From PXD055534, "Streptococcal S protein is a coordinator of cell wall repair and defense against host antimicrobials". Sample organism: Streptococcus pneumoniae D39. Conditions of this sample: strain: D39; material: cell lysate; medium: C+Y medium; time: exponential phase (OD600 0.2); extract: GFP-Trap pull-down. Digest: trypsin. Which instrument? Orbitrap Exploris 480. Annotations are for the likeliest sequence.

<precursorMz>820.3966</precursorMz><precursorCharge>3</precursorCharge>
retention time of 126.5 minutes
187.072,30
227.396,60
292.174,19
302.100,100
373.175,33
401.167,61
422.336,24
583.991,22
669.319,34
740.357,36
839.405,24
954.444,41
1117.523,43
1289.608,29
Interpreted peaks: 669.319 = y6, 740.357 = y7 +A, 954.444 = y9 +DV, 1117.523 = y10 +Y, 1289.608 = y12 +TA, 187.072 = b2 +DA, 302.100 = b3 +D, 401.167 = b4 +V, 373.175 = a4
Leading candidate: DADVVIATAWQTAYDVANFSSSK (very likely, 90%)
PTMs: none; Theoretical neutral mass: 2458.1652 Da; Precursor error: +1.1 ppm; Explained intensity: 73%; Cleavages seen: 8 of 22; Species: Streptococcus pneumoniae; Observed mass: 2458.168 Da; Residues whose order the peaks leave open: D1-A2, V5-Q11, T12-A13, D15-V16, N18-K23